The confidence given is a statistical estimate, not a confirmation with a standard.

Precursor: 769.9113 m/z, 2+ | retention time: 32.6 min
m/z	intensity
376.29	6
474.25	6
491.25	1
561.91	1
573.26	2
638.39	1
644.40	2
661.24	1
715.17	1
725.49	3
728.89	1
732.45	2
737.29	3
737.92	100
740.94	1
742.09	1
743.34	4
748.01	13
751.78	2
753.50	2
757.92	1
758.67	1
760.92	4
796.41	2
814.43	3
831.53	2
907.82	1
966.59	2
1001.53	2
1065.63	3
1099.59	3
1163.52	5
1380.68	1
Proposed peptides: {"[+229.1629]-EDVAVASM[+15.9949]DK[+229.1629]": "high"}
PTMs: a TMT 6/10/11-plex tag on the N-terminus, oxidation on M8 and a TMT 6/10/11-plex tag on K10 | Monoisotopic mass: 1537.8064 Da | Bonds covered: 7 of 9 | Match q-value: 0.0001 | Protein's organism: Homo sapiens | Precursor neutral mass: 1537.808 Da
Assigned peaks:
376.29	6	y(1)
474.25	6	n/a
491.25	1	n/a
561.91	1	n/a
573.26	2	b(3)
638.39	1	y(3)
644.40	2	b(4)
661.24	1	n/a
715.17	1	n/a
725.49	3	n/a
728.89	1	n/a
732.45	2	n/a
737.29	3	n/a
737.92	100	n/a
740.94	1	n/a
742.09	1	n/a
743.34	4	b(5)
748.01	13	n/a
751.78	2	n/a
753.50	2	n/a
757.92	1	n/a
758.67	1	n/a
760.92	4	precursor-H2O²⁺
796.41	2	n/a
814.43	3	b(6)
831.53	2	n/a
907.82	1	n/a
966.59	2	y(7)
1001.53	2	n/a
1065.63	3	y(8)
1099.59	3	n/a
1163.52	5	b(9)
1380.68	1	n/a

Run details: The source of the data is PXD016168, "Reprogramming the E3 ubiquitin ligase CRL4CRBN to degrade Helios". Sampled organism(s): Homo sapiens. Recorded for this sample: run type: fraction series; strain: Jurkat; material: cells; health: T-cell acute lymphoblastic leukemia cell line; time: 4 hours; tmt channels: vehicle (DMSO) x3, ALV1 1 µM, ALV2 1 µM; fraction: 10. The protease used was trypsin. Setup: Orbitrap Fusion Lumos, CID. Fragment m/z values are accurate only to about 0.5.